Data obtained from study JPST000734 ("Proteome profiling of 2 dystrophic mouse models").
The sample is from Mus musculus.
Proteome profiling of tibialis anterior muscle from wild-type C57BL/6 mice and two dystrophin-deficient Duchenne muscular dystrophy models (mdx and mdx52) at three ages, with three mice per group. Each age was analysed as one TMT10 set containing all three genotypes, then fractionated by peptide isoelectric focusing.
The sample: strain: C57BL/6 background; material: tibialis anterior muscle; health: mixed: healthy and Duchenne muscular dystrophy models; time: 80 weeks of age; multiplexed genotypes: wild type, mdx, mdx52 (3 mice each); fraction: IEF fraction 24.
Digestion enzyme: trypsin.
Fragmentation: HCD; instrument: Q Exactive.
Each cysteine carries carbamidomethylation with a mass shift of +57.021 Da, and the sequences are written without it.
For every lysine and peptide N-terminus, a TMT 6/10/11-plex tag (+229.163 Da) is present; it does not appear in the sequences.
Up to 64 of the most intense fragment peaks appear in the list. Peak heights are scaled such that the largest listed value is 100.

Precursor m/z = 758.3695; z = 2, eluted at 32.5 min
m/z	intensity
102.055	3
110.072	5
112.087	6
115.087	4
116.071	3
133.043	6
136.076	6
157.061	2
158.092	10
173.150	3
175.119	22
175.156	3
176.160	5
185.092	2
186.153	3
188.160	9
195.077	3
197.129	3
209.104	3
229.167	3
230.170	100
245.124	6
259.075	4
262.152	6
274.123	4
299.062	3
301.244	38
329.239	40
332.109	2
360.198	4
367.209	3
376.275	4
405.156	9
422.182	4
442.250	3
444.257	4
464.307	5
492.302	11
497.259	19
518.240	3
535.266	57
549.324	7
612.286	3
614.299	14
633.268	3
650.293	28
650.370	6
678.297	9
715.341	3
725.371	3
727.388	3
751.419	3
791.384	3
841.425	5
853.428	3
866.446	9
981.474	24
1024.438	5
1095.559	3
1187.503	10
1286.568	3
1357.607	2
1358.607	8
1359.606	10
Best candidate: VYGTTDDLCSR (confidence 99%)
Mods: only the fixed ones
Formula: C60[13C]4H103N16[15N]O23S
Error: +0.4 ppm
Explained intensity: 72%
Cleavages seen: 10 of 10
Source protein: Macrophage mannose receptor 1 (Mrc1, Q61830)
Order taken from the database: none
Explained peaks: 230.17 (tag ion), 535.27 (y(4)), 329.24 (b(1)), 301.24 (a(1)), 650.29 (y(5)), 981.47 (b(7)), 175.12 (y(1)), 492.30 (b(2)), 158.09 (y(1)-NH3), 1187.50 (y(10)), 866.45 (b(6)), 405.16 (y(3)-NH3), 549.32 (b(3)), 245.12 (y(2)-NH3), 136.08 (Imm-Y), 262.15 (y(2)), 650.37 (b(4)), 112.09 (Imm-R-NH3), 133.04 (Imm-C(cam)), 464.31 (a(2)), 1024.44 (y(9)), 274.12 (LC internal), 422.18 (y(3)), 518.24 (y(4)-NH3), 633.27 (y(5)-NH3), 751.42 (b(5)), 332.11 (TDD internal)